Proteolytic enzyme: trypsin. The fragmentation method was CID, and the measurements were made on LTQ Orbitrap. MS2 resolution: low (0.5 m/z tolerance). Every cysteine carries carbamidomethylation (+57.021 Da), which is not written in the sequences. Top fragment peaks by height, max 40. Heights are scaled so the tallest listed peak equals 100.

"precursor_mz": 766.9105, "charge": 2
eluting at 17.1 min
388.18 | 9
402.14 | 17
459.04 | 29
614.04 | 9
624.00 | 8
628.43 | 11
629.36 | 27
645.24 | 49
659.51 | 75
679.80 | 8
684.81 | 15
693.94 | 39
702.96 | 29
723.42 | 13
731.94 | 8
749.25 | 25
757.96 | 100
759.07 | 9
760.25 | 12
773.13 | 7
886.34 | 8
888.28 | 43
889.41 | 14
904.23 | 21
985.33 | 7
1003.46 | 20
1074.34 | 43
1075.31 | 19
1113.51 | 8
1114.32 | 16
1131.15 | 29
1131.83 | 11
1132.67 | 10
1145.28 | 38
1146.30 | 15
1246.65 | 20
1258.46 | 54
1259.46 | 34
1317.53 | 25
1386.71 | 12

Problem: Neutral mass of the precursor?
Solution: Using (m/z − 1.00728) × 2, the mass is 1531.806 Da.

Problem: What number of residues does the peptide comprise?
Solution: Residues: 14.

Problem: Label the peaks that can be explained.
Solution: 388.18 y3 +LQK, 459.04 y4 +A, 629.36 y6 +GI, 760.25 y7 +M, 888.28 y8 +K, 1003.46 y9 +D, 1246.65 y11 +DQ, 624.00 y11^2, 1317.53 y12 +A, 659.51 y12^2, 723.42 y13^2 +K, 402.14 b4, 645.24 b6 +QD, 773.13 b7 +K, 904.23 b8 +M, 1074.34 b10 +GI, 1145.28 b11 +A, 1258.46 b12 +L, 1386.71 b13 +Q, 693.94 b13^2, 985.33 y9-H2O, 1113.51 y10-H2O, 886.34 b8-H2O, 757.96 precursor-H2O^2, 889.41 y8 M+1, 1075.31 b10 M+1, 1146.30 b11 M+1, 1259.46 b12 M+1

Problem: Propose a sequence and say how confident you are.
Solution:
1. SKADQDKMGIALQK | firm

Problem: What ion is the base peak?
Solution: What appears at m/z 757.96 is precursor-H2O^2, namely the whole peptide after loss of water.